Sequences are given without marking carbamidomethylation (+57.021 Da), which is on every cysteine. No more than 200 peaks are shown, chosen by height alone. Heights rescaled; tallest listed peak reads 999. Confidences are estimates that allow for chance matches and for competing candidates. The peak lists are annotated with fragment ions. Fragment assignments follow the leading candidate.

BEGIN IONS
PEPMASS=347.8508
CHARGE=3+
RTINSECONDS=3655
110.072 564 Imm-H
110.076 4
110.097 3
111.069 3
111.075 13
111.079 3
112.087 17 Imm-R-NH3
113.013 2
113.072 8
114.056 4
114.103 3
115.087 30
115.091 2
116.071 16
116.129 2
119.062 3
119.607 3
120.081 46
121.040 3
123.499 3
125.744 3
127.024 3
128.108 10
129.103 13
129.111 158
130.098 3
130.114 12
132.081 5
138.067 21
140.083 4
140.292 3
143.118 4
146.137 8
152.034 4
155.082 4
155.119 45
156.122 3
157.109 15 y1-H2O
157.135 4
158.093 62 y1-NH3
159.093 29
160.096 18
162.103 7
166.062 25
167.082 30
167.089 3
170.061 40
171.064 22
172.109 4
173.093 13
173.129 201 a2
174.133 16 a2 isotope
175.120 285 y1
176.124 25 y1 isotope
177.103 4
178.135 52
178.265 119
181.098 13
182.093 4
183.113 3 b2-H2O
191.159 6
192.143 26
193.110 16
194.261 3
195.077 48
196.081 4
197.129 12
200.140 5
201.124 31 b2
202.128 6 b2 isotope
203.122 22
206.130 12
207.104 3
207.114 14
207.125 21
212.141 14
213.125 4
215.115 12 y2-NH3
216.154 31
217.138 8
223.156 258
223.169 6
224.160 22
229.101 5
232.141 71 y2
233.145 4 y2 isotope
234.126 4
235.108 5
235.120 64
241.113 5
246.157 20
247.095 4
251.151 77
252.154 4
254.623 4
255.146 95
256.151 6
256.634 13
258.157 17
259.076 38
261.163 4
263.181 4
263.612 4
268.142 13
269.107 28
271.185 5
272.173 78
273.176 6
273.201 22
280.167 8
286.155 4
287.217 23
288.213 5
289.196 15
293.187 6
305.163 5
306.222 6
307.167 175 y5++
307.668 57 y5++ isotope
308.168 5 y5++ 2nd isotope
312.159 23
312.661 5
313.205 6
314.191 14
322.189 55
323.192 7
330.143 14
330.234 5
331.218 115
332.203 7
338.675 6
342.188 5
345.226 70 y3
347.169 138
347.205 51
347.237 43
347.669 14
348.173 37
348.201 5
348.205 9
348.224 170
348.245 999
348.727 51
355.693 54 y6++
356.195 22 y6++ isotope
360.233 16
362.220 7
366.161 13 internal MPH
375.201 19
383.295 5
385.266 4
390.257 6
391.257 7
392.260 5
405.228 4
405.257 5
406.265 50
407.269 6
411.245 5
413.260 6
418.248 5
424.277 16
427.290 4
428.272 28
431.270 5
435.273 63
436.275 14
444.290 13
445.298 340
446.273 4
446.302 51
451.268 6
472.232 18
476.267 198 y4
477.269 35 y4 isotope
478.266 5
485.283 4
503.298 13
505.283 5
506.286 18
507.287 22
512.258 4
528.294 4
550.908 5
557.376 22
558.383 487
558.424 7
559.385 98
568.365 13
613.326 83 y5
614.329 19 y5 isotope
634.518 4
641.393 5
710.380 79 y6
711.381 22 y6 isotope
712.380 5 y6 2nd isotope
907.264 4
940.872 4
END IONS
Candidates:
1) TVMPHMIGR [near certain, 99%]
Mods: none
Molecular formula: C44H76N14O11S2
Precursor error: +4.4 ppm
Explained intensity: 29%
Cleavages seen: 7 of 8
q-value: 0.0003
Residues whose order the peaks leave open: T1-V2

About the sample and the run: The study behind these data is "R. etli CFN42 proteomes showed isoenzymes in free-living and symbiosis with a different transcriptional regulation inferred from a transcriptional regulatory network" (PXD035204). The sample was sourced from Rhizobium etli CFN 42. Cleavage enzyme: trypsin. Fragmentation: HCD; instrument: LTQ.